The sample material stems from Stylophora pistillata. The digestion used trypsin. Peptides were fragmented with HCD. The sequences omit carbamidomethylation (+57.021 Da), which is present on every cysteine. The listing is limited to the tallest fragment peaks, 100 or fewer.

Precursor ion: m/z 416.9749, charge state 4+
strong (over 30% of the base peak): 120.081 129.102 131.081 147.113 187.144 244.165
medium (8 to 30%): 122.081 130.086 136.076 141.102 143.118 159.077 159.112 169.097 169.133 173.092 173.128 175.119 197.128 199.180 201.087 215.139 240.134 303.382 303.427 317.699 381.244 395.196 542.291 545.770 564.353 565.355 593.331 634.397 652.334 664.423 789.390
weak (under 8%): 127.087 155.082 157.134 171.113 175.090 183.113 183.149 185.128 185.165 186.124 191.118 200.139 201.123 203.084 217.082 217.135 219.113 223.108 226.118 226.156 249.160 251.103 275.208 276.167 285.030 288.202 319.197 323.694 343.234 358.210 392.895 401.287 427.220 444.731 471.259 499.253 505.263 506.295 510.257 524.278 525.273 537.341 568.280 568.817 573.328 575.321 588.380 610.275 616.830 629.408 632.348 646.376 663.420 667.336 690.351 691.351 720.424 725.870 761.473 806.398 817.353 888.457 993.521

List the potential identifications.
1) TIAEEKTEEPYVKK: confident

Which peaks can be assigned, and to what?
129.102 y1-H2O+, 130.086 y1-NH3+, 136.076 imm Y, 147.113 y1+, 187.144 a2+, 197.128 b2-H2O+, 215.139 b2+, 275.208 y2+, 317.699 y5++, 537.341 y4+, 616.830 y10-H2O++, 634.397 y5+, 690.351 y11++, 725.870 y12++, 993.521 y8+
Likely also present: SAAMVHFADTAK (3+), giving 159.077 b2+, 319.197 y3+, 505.263 y5+, 652.334 y6+, 789.390 y7+, 888.457 y8+